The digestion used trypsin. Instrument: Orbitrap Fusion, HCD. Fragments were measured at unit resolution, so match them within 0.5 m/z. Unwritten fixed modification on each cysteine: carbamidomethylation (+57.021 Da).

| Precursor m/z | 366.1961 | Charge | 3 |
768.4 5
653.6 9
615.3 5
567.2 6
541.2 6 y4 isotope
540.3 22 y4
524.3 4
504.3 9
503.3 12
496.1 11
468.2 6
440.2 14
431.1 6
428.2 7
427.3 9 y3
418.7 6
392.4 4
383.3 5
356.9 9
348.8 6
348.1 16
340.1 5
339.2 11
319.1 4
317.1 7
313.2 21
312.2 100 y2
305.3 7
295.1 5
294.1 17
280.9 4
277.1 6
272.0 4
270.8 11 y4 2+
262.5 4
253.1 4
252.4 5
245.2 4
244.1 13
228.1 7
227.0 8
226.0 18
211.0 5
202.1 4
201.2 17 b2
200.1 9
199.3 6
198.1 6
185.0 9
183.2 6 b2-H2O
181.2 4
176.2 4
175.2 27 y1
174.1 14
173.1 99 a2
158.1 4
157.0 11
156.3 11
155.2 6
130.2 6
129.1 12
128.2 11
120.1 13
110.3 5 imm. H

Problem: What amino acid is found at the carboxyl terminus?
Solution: It is arginine (R).

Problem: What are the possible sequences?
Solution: TVQDILDHR
Posterior probability: 99%
Alternatives: none close

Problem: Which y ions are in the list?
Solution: y1, y2, y3 and y4.

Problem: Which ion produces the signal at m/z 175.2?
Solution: m/z 175.2 is labelled y1, which refers to the last residue (R), charge 1+.

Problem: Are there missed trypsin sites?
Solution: No site was missed.